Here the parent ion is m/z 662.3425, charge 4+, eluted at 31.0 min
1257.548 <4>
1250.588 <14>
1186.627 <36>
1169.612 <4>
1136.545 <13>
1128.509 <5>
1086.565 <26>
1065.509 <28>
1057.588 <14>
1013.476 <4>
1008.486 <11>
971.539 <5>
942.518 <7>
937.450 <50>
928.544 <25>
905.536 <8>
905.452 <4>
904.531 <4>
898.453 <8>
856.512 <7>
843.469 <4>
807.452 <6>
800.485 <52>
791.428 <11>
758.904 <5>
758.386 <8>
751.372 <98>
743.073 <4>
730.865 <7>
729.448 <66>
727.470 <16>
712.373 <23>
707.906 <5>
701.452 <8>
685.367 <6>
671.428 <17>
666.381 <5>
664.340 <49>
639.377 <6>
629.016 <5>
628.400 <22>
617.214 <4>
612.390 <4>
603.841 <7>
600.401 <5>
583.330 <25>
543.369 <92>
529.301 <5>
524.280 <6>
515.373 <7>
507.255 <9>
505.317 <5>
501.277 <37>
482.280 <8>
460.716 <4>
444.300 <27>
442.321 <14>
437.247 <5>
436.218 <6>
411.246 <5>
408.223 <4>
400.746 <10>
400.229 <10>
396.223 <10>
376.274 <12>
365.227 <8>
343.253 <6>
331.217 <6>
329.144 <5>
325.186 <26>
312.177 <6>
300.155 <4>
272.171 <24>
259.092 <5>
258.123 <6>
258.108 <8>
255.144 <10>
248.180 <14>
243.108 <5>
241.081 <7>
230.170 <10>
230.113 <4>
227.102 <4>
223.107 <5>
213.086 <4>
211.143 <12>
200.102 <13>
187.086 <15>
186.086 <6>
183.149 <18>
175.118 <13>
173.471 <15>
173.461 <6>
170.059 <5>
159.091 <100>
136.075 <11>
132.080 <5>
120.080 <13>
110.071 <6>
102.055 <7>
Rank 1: (tmt)-TIVWAQEEPLNAGAWSYTQPR
Reliability: 0.99
Modifications: a TMT 6/10/11-plex tag on the N-terminus | Calculated monoisotopic mass: 2645.3441 Da | Precursor mass error: -1.2 ppm | Intensity explained: 67% | From protein: 2-oxoglutarate dehydrogenase, mitochondrial (CTHT_0001270, G0RZ09) | Residues: 965-985 | Taxon: Chaetomium thermophilum | Observed mass: 2645.341 Da
Fragment ions:
  175.118 y1
  272.171 y2
  400.229 y3
  501.277 y4
  664.340 y5
  751.372 y6
  937.450 y7
  1008.486 y8
  1065.509 y9
  1136.545 y10
  1250.588 y11
  730.865 y13++
  331.217 b1
  444.300 b2
  543.369 b3
  729.448 b4
  800.485 b5
  928.544 b6
  1057.588 b7
  1186.627 b8
  255.144 y2-NH3
  460.716 y7-NH3++
  515.373 a3
  701.452 a4
  183.149 internal PL-CO
  186.086 internal NA
  200.102 internal AQ
  211.143 internal PL
  227.102 internal EP
  230.113 internal TQ
  241.081 internal EE-H2O
  243.108 internal NAG
  258.108 internal QE
  258.123 internal WA
  259.092 internal EE
  325.186 internal PLN
  329.144 internal AQE
  396.223 internal PLNA
  524.280 internal PLNAGA
  102.055 immonium E
  136.075 immonium Y
  159.091 immonium W
  230.170 intact tag

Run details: Organism: Thermochaetoides thermophila. Sample details: strain: CGMCC 3.17990; material: mycelium; medium: CCM medium; time: 3 days growth; temperature: 30, 50 and 55 °C mixed in one TMT set; fraction: 10. Proteins were digested with trypsin. Instrument used: Q Exactive Plus. Fragmentation used: HCD.